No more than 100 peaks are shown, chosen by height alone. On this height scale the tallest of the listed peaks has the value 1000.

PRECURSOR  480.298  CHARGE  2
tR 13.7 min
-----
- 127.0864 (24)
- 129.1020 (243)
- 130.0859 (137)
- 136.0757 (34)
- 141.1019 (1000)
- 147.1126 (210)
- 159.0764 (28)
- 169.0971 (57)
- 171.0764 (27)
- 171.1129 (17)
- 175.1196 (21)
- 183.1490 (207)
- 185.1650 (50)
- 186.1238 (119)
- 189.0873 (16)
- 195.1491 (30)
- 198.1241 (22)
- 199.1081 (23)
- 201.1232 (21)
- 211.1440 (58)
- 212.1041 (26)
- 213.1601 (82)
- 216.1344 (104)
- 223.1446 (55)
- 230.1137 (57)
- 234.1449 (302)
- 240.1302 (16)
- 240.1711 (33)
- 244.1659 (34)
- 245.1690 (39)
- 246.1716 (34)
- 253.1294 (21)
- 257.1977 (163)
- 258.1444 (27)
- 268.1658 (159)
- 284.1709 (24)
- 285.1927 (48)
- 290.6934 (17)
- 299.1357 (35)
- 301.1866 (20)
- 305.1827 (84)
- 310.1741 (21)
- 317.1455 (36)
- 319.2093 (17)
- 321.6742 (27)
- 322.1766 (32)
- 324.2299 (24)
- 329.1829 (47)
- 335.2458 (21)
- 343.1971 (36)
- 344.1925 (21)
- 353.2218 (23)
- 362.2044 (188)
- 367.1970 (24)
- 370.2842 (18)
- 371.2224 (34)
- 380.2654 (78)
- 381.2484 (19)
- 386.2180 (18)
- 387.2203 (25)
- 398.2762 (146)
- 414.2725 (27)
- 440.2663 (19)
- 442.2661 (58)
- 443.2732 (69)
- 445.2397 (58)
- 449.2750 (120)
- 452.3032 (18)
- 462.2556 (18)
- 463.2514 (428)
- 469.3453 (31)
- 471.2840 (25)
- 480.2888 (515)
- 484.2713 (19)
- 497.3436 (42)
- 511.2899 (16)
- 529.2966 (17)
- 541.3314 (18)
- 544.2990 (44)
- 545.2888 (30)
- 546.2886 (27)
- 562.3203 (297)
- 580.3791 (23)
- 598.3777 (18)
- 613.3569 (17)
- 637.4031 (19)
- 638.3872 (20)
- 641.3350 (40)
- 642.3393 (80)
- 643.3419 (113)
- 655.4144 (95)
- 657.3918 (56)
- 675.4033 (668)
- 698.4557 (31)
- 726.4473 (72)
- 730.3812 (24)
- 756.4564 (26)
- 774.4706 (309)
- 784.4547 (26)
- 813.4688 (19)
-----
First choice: K(cam)VIVTGASK (prob. 45%); (cam)-KVIVTGASK (prob. 45%)
Identified fragments under the best match: y1-H2O 129.1020, y1-NH3 130.0859, y1 147.1126, TG internal 159.0764, VI-CO internal 185.1650, VT internal 201.1232, TGA-H2O internal 212.1041, VI internal 213.1601, y2-H2O 216.1344, TGA internal 230.1137, y2 234.1449, b4-H2O 2+ 240.1711, a2 257.1977, VTG internal 258.1444, b2-NH3 268.1658, b2 285.1927, b5-H2O 2+ 290.6934, y3 305.1827, TGAS internal 317.1455, b6-H2O 2+ 319.2093, VTGA internal 329.1829, y4-H2O 344.1925, y4 362.2044, a3 370.2842, b3-H2O 380.2654, b3-NH3 381.2484, b3 398.2762, y5-H2O 445.2397, y5 463.2514, b4 497.3436, y6-NH3 545.2888, y6 562.3203, b5-H2O 580.3791, b6-H2O 637.4031, b6-NH3 638.3872, b6 655.4144, y7-H2O 657.3918, y7 675.4033, a7 698.4557, b7 726.4473, y8-H2O 756.4564, y8 774.4706

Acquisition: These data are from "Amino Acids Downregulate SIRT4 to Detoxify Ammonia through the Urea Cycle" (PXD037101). Species sampled: Mus musculus. The sample: material: liver; extract: carbamyl-lysine peptide immunoenrichment. Digestion enzyme: trypsin. Fragmentation: HCD; instrument: Orbitrap Fusion Lumos.